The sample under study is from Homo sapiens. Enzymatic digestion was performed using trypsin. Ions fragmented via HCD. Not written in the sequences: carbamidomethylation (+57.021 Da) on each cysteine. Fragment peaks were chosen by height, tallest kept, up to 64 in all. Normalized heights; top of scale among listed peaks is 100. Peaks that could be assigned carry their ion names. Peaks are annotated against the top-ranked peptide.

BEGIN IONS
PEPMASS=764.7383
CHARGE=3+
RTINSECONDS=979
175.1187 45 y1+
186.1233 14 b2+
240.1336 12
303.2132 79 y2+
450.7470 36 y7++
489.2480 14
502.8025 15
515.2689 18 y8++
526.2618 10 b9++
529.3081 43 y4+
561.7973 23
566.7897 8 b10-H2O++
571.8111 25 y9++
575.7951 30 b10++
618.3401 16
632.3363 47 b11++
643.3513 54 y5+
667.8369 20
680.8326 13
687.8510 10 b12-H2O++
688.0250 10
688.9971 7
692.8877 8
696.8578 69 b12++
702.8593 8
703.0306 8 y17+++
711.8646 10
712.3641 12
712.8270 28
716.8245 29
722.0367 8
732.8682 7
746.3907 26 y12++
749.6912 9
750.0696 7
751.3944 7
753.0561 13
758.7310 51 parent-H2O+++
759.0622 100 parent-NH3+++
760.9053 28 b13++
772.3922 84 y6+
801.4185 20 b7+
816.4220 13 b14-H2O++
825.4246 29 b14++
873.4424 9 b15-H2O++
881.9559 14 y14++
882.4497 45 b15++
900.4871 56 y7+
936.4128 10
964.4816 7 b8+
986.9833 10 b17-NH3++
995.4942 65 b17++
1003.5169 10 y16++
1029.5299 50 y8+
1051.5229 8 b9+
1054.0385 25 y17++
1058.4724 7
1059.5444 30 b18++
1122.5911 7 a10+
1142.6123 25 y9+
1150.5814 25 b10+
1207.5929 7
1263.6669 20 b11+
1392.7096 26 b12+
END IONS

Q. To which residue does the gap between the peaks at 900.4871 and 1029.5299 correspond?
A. That is a gap of 129.0428, so it matches glutamate (E) (residue mass 129.0426).

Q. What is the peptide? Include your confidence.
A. GKTKDRDYSVLEKENPEKR
ID confidence: confident
Other contenders: nothing close